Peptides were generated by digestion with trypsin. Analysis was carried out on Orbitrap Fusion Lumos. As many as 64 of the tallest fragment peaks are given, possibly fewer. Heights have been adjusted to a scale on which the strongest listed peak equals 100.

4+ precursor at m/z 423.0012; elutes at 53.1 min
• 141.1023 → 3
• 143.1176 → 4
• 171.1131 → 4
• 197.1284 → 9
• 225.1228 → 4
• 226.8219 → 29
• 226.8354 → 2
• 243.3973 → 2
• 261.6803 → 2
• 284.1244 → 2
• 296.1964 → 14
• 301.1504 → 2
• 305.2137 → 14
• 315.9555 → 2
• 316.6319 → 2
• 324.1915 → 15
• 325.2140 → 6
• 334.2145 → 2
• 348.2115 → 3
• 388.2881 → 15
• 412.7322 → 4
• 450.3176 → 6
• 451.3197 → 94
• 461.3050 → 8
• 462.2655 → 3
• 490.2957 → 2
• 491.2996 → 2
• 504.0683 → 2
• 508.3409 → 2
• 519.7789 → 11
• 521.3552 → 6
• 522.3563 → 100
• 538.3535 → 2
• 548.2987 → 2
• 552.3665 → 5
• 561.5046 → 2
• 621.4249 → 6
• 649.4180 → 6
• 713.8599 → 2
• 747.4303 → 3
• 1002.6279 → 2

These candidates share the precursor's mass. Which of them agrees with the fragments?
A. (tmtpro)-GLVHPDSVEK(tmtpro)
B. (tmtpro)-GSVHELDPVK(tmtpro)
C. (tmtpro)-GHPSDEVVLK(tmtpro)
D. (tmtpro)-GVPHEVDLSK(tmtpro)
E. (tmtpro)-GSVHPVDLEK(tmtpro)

Selected: D, (tmtpro)-GVPHEVDLSK(tmtpro).

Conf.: 0.99
Ion assignments:
  305.2137 whole tag
  348.2115 b4^2
  412.7322 b5^2
  451.3197 y1
  461.3050 b2
  462.2655 b6^2
  519.7789 b7^2
  538.3535 y2